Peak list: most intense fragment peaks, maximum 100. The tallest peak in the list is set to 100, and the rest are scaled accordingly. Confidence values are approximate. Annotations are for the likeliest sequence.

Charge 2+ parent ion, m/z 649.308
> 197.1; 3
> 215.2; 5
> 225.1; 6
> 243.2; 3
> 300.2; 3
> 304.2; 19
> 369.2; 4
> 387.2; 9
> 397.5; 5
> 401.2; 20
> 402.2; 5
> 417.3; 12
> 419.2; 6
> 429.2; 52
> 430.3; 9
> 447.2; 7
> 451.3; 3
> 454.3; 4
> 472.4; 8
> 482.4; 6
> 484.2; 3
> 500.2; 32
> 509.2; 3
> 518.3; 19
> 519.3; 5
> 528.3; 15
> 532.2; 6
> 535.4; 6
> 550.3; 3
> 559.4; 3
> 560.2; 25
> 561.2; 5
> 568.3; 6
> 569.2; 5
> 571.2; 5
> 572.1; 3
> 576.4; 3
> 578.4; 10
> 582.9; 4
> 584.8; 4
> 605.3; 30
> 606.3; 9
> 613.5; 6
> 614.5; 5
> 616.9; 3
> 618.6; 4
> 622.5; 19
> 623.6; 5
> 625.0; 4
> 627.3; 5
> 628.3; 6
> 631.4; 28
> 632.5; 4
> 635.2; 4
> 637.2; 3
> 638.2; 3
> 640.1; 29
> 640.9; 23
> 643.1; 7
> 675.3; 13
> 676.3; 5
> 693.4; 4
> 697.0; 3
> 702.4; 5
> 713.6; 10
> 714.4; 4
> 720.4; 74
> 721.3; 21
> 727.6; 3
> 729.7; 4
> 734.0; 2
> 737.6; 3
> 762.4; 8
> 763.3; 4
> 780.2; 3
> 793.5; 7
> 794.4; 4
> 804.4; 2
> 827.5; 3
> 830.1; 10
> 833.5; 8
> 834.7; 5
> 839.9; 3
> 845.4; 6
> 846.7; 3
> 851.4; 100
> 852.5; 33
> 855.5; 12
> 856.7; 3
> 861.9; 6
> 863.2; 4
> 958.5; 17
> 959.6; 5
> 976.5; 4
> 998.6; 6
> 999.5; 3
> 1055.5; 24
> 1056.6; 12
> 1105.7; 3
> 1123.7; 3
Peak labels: 304.2 is y2; 417.3 is y3; 518.3 is y4; 605.3 is y5; 720.4 is y6; 851.4 is y7; 998.6 is y8; 500.2 is y8(2+); 1055.5 is y9; 528.3 is y9(2+); 243.2 is b2; 300.2 is b3; 447.2 is b4; 578.4 is b5; 693.4 is b6; 1123.7 is b10; 702.4 is y6-H2O; 833.5 is y7-H2O; 225.1 is b2-H2O; 429.2 is b4-H2O; 560.2 is b5-H2O; 675.3 is b6-H2O; 762.4 is b7-H2O; 976.5 is b9-H2O; 215.2 is a2; 419.2 is a4; 430.3 is b4-H2O 13C; 519.3 is y4 13C; 561.2 is b5-H2O 13C; 606.3 is y5 13C; 676.3 is b6-H2O 13C; 721.3 is y6 13C; 763.3 is b7-H2O 13C; 834.7 is y7-H2O 13C; 852.5 is y7 13C; 999.5 is y8 13C; 1056.6 is y9 13C
Candidate: ELGFMDSTIER
Reliability: 99%
Mods: none
Chemical formula: C55H88N14O20S
Theoretical neutral mass: 1296.6020 Da
Bond coverage: 9 of 10
From protein: Carbamoyl phosphate synthase large chain (carB, A0ABT5UR16)
Protein positions: 491-501
Measured neutral mass: 1296.601 Da
Order not shown by the fragments: E1-L2

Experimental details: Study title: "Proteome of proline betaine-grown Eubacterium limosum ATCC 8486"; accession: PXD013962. The sample is from Eubacterium limosum. The study asks which enzymes let the human gut acetogen Eubacterium limosum demethylate proline betaine to N-methyl proline. Cells grown on defined medium with proline betaine were profiled by proteomics, and the proteomes were compared with lactate-grown cells to find the proline betaine:tetrahydrofolate methyltransferase system. The digestion used trypsin. What were the spectra measured on? Orbitrap Fusion. Fragment masses are of low resolution, good to about 0.5 m/z.